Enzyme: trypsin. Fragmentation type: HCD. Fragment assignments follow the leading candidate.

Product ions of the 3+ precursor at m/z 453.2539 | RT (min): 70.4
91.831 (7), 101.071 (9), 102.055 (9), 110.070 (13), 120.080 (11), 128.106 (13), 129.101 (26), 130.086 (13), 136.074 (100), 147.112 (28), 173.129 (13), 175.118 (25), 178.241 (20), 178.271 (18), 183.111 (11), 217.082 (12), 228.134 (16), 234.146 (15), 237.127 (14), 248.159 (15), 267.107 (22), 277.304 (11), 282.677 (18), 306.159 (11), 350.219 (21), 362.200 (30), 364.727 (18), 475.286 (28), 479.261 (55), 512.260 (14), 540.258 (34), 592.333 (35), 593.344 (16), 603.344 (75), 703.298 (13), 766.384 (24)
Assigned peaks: y1 +K (147.112) | y2 +T (248.159) | y3 +N (362.200) | y4 +L (475.286) | y6 +GA (603.344) | b3 +IVH (350.219) | b4 +E (479.261) | y1-H2O (129.101) | y1-NH3 (130.086) | internal LN (228.134) | internal HE (267.107) | immonium E (102.055) | immonium H (110.070) | immonium Y (136.074)
Proposed peptides:
1) IVHELYGALNTK [0.99]
Modifications: none; Monoisotopic mass: 1356.7402 Da; Precursor mass error: -0.2 ppm; Share of listed intensity explained: 55%; Cleavages seen: 7 of 11; Order not fixed by the main ion series: I1-H3, L5-Y6, G7-A8